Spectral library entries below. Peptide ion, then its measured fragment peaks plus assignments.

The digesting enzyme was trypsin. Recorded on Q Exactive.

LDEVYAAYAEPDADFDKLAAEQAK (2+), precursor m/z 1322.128
(185.128, 0.030) int LA
(201.123, 0.064) a2
(207.112, 0.042) int YA-CO
(213.086, 0.027) int PD
(215.138, 0.035)
(218.151, 0.031) y2
(229.118, 0.273) b2
(230.117, 0.040)
(235.107, 0.154) int YA
(235.147, 0.026)
(245.078, 0.095) int DE
(276.156, 0.031)
(306.145, 0.162) int YAA
(325.187, 0.063)
(328.198, 0.033) y3-H2O
(329.183, 0.052) y3-NH3
(334.175, 0.031) int VYA
(343.197, 0.034)
(344.146, 0.179) int DEV
(346.207, 0.038) y3
(358.160, 0.359) b3
(374.172, 0.042) int EVY-H2O
(392.183, 0.107) int EVY
(399.152, 0.037) int PDAD
(419.229, 0.032)
(445.208, 0.042)
(457.231, 0.192) b4
(463.219, 0.050) int EVYA
(475.246, 0.049) y4
(482.245, 0.041)
(483.246, 0.115)
(501.281, 0.044)
(511.261, 0.037)
(516.246, 0.100)
(528.266, 0.051)
(529.279, 0.057)
(534.259, 0.052)
(538.284, 0.221)
(546.289, 0.132) y5
(560.240, 0.041)
(578.249, 0.136)
(599.303, 0.056) y6-H2O
(600.322, 0.134)
(602.289, 0.036) b5-H2O
(609.325, 0.209)
(617.323, 0.213) y6
(646.307, 0.038)
(649.283, 0.136)
(661.247, 0.121) int PDADFD
(663.309, 0.109)
(671.352, 0.104)
(680.359, 0.152)
(691.332, 0.115) b6
(714.403, 0.063)
(717.349, 0.044)
(730.415, 0.119) y7
(759.880, 0.065) y14 2+
(762.370, 0.154) b7
(774.383, 0.049)
(784.436, 0.054)
(793.443, 0.058)
(833.406, 0.043)
(834.419, 0.044)
(858.504, 0.226) y8
(884.419, 0.058)
(902.430, 0.063)
(906.478, 0.191)
(925.443, 0.046) b8
(947.506, 0.053)
(973.489, 0.056)
(976.948, 0.075) y18 2+
(1010.496, 0.043)
(1012.474, 0.047) y19 2+
(1044.509, 0.116)
(1120.605, 0.171) y10
(1173.544, 0.064)
(1238.741, 0.104)
(1303.706, 0.047)
(1304.701, 0.177)
(1306.678, 0.177) y12
(1317.656, 0.176)
(1372.640, 0.110)
(1388.687, 0.058)
(1407.680, 0.047)
(1518.742, 1.000) y14
(1592.807, 0.110)
(1593.788, 0.048)
(1596.870, 0.056)
(1629.780, 0.182) y15-H2O
(1647.799, 0.243) y15
(1648.773, 0.172)
(1699.829, 0.105)
(1700.828, 0.215) y16-H2O
(1708.894, 0.065)
(1718.821, 0.356) y16
(1881.910, 0.240) y17
(1952.929, 0.185) y18
(2024.967, 0.060)
(2179.055, 0.047)
Conf.: almost certain, 99%

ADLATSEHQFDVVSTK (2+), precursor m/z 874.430
(129.102, 0.366) y1-H2O
(130.086, 0.209) y1-NH3
(136.076, 0.210)
(147.113, 0.435) y1
(157.133, 0.143) int LA-CO
(175.120, 0.209)
(178.133, 0.108)
(185.127, 0.167) int LA
(187.070, 0.134) b2
(201.123, 0.205) int DL-CO
(213.086, 0.061)
(223.155, 0.684)
(229.118, 0.282) int DL
(230.149, 0.095) y2-H2O
(248.160, 0.426) y2
(251.150, 0.929)
(266.123, 0.118) int HQ
(282.142, 0.134) b3-H2O
(290.161, 0.251)
(300.155, 0.835) b3
(308.170, 0.057)
(317.179, 0.057) y3-H2O
(335.192, 1.000) y3
(371.194, 0.180) b4
(383.192, 0.085)
(393.136, 0.094)
(416.253, 0.056) y4-H2O
(434.261, 0.359) y4
(452.219, 0.120)
(454.224, 0.147) b5-H2O
(472.233, 0.124) b5
(486.180, 0.059)
(520.243, 0.125)
(525.311, 0.056)
(528.219, 0.155) int HQFD
(530.771, 0.164) y9 2+
(533.330, 0.310) y5
(565.306, 0.114)
(572.349, 0.526)
(583.247, 0.115)
(608.261, 0.110) b11 2+
(627.282, 0.123)
(638.810, 0.172) y11 2+
(648.351, 0.160) y6
(689.332, 0.276) y12 2+
(724.859, 0.185) y13 2+
(725.347, 0.104)
(726.346, 0.123)
(736.326, 0.198)
(744.285, 0.106)
(760.386, 0.138)
(781.398, 0.229) y14 2+
(795.414, 0.379) y7
(797.366, 0.120)
(799.152, 0.086)
(825.364, 0.167) b8
(835.392, 0.099)
(842.388, 0.116)
(843.369, 0.060)
(845.337, 0.056)
(856.408, 0.124)
(864.927, 0.145)
(865.432, 0.302) prec-H2O 2+
(882.422, 0.124)
(889.431, 0.115)
(905.457, 0.060) y8-H2O
(906.450, 0.114) y8-NH3
(912.489, 0.642)
(914.475, 0.059)
(916.378, 0.117)
(923.485, 0.278) y8
(924.472, 0.105)
(942.420, 0.103)
(944.404, 0.059)
(953.427, 0.260) b9
(996.465, 0.144)
(1003.511, 0.118)
(1011.563, 0.316)
(1043.470, 0.127)
(1060.545, 0.457) y9
(1100.501, 0.118) b10
(1126.568, 0.093)
(1127.525, 0.169)
(1186.643, 0.301)
(1189.575, 0.175) y10
(1215.525, 0.437) b11
(1227.629, 0.171)
(1228.613, 0.104)
(1242.524, 0.117)
(1276.620, 0.398) y11
(1297.560, 0.060) b12-NH3
(1314.594, 0.368) b12
(1356.576, 0.112)
(1377.660, 0.391) y12
(1413.661, 0.275) b13
(1434.747, 0.061)
(1439.691, 0.150)
(1448.677, 0.149) y13
(1496.733, 0.676)
(1519.656, 0.106)
Conf.: almost certain, 99%